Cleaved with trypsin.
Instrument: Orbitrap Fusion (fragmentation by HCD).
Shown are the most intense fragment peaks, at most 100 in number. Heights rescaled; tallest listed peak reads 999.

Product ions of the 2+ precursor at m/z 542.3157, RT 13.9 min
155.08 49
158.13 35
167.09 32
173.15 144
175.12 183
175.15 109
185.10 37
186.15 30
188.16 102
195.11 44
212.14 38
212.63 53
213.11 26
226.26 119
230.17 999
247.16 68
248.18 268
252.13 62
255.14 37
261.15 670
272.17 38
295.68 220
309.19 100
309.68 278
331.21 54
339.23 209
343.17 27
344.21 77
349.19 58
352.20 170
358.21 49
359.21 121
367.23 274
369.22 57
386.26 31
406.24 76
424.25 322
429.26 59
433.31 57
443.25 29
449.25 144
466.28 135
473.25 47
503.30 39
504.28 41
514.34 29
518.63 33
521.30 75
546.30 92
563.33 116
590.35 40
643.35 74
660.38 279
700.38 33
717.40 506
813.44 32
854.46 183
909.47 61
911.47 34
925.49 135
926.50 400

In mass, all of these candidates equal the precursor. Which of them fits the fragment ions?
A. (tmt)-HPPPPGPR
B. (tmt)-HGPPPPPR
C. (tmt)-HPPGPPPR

Option: B; peptide: (tmt)-HGPPPPPR. Matched b and y ions: 5 for A, 11 for B and 9 for C.

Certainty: near certain, 99%
Peak identities:
* 155.08 = internal GP
* 175.12 = y1+
* 195.11 = internal PP
* 230.17 = tag ion
* 252.13 = internal GPP
* 255.14 = y2-NH3+
* 272.17 = y2+
* 309.68 = b4++
* 339.23 = a1+
* 352.20 = y3-NH3+
* 367.23 = b1+
* 369.22 = y3+
* 406.24 = b2-H2O+
* 424.25 = b2+
* 449.25 = y4-NH3+
* 466.28 = y4+
* 503.30 = b3-H2O+
* 521.30 = b3+
* 546.30 = y5-NH3+
* 563.33 = y5+
* 643.35 = y6-NH3+
* 660.38 = y6+
* 717.40 = y7+